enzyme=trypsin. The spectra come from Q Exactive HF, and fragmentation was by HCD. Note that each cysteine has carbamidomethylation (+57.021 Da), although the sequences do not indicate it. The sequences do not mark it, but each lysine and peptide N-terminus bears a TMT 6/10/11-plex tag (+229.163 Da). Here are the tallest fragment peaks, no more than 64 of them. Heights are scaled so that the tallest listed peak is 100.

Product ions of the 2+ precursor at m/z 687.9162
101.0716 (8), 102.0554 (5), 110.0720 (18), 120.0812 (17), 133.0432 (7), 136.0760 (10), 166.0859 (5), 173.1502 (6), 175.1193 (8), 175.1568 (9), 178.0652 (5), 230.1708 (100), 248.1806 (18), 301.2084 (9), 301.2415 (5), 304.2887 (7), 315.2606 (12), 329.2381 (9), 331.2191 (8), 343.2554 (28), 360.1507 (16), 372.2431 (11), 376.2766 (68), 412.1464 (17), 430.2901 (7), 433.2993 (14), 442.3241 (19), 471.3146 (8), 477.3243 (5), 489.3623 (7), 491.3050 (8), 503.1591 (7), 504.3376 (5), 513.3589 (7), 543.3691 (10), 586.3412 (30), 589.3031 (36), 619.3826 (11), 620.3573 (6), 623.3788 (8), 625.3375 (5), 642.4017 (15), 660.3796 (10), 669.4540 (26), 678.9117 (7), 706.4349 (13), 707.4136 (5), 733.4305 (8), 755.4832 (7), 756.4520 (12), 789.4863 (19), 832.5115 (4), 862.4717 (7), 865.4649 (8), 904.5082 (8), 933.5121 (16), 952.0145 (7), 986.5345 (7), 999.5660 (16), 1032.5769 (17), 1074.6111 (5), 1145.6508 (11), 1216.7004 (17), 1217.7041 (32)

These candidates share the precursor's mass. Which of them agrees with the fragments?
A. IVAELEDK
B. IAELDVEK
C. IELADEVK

It is A, IVAELEDK.

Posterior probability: 0.99
Matched peaks: E immonium at 102.0554 | whole tag at 230.1708 | a1 at 315.2606 | b1 at 343.2554 | y1 at 376.2766 | b2 at 442.3241 | y2 at 491.3050 | b3 at 513.3589 | y3 at 620.3573 | b4 at 642.4017 | precursor-H2O²⁺ at 678.9117 | y4 at 733.4305 | b5 at 755.4832 | y5 at 862.4717 | y6 at 933.5121 | b7 at 999.5660 | y7 at 1032.5769